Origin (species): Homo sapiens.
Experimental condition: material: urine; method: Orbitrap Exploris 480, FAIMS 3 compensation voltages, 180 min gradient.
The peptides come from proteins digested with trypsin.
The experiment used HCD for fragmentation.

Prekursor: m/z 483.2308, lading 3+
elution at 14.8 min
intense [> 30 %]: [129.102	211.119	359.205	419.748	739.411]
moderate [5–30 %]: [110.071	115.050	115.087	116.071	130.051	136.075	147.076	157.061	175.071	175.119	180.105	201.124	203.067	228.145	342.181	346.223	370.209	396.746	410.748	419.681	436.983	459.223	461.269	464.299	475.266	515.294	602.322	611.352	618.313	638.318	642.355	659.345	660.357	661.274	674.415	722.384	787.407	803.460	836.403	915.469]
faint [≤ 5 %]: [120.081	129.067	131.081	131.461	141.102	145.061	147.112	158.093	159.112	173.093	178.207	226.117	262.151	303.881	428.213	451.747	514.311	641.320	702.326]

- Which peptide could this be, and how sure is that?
  - SDSDKQQGSGVPSR (99%)

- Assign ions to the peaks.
  158.093	y1-NH3
175.071	a2
175.119	y1
180.105	y3^2+
203.067	b2
262.151	y2
342.181	y3-NH3
359.205	y3
459.223	int SDKQ
515.294	y5
602.322	y6
659.345	y7
661.274	b6
787.407	y8
915.469	y9

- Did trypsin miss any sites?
  Missed after K5; count 1.